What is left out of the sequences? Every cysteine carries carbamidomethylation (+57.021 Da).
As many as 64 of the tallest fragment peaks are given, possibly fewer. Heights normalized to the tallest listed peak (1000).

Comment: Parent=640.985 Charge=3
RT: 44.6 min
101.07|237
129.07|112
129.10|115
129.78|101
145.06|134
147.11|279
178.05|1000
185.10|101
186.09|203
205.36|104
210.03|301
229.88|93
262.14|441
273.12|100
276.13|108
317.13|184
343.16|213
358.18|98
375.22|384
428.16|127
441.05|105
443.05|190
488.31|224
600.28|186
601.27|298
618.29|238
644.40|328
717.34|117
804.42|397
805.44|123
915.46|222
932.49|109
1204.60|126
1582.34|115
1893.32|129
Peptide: QFVNEVSGQQCGVILDK 99%
PTMs: only the fixed ones | Elemental formula: C82H133N23O28S | Calculated mass: 1919.9411 Da | Explained intensity: 63% | Bonds covered: 10 of 16 | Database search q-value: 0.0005
Marked peaks: 147.11 is y1, 262.14 is y2, 375.22 is y3, 488.31 is y4, 644.40 is y6, 804.42 is y7, 932.49 is y8, 1204.60 is y11, 276.13 is b2, 618.29 is b5, 129.10 is y1-H2O, 915.46 is y8-NH3, 358.18 is b3-NH3, 600.28 is b5-H2O, 601.27 is b5-NH3, 101.07 is a1, 145.06 is int. SG, 186.09 is int. GQ, 273.12 is int. SGQ, 317.13 is int. CGV, 343.16 is int. VNE

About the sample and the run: The proteins underwent trypsin digestion. MS/MS on Q Exactive, fragmentation by HCD.